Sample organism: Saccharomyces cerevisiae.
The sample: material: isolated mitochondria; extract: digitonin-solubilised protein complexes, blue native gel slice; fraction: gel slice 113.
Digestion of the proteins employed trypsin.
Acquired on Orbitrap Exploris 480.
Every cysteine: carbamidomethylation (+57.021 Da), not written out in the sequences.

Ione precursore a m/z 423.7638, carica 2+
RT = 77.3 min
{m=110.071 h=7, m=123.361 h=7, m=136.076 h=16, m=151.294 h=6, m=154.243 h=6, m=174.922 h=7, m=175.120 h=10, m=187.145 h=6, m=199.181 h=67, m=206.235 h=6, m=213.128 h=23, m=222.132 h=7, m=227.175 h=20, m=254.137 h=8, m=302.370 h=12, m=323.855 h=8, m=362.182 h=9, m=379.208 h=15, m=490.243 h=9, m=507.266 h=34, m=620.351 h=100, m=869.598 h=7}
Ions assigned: 620.351: y5, 199.181: a2, 507.266: y4, 227.175: b2, 379.208: y3, 175.120: y1, 362.182: y3-NH3, 490.243: y4-NH3, 254.137: y4(2+)
First choice: LIIQFGR (prob. 98%)
Elemental formula: C40H67N11O9
Calculated monoisotopic mass: 845.5123 Da
Error: +0.9 ppm
Explained intensity: 70%
Source protein: UDP-N-acetylglucosamine transferase subunit ALG13 (ALG13, P53178)
Measured neutral mass: 845.513 Da
Stretches of unproven order: F5-G6